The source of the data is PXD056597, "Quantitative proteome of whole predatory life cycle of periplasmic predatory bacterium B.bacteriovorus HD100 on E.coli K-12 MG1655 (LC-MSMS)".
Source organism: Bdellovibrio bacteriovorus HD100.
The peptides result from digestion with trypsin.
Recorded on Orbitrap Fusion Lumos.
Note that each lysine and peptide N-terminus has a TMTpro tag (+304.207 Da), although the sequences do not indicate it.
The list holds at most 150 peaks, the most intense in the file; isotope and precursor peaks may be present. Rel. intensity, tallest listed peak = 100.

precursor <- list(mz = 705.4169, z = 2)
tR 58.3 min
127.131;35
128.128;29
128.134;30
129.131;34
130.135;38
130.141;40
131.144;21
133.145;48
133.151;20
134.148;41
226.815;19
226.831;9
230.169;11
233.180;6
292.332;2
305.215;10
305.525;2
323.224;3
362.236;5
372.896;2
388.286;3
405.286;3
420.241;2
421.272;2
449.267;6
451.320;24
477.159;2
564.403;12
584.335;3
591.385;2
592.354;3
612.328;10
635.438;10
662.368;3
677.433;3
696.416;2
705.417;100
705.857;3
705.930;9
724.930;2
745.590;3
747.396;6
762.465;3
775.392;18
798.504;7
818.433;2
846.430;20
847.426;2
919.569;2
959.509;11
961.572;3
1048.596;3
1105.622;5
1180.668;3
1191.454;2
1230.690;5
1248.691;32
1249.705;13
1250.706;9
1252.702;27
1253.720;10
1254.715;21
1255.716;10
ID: GSYYALK, 99%
Modified residues: only the fixed ones; Theoretical neutral mass: 1408.8211 Da; Mass error: -1.3 ppm; Intensity explained: 72%; Bond coverage: 6 of 6; Protein: Copper-transporting ATPase copA (copA, Q6ML02); Organism: Bdellovibrio bacteriovorus; Observed mass: 1408.819 Da; Residues whose order the peaks leave open: none
Peak labels: 451.320 (y1+); 564.403 (y2+); 635.438 (y3+); 798.504 (y4+); 961.572 (y5+); 1048.596 (y6+); 362.236 (b1+); 449.267 (b2+); 612.328 (b3+); 775.392 (b4+); 846.430 (b5+); 959.509 (b6+); 421.272 (a2+); 584.335 (a3+); 747.396 (a4+); 818.433 (a5+); 696.416 (p-H2O++); 705.417 (p++); 305.215 (cleaved tag); 127.131 (tag reporter); 128.128 (tag reporter); 128.134 (tag reporter); 129.131 (tag reporter); 130.135 (tag reporter); 130.141 (tag reporter); 131.144 (tag reporter); 133.145 (tag reporter); 133.151 (tag reporter); 134.148 (tag reporter); 847.426 (b5+ isotope)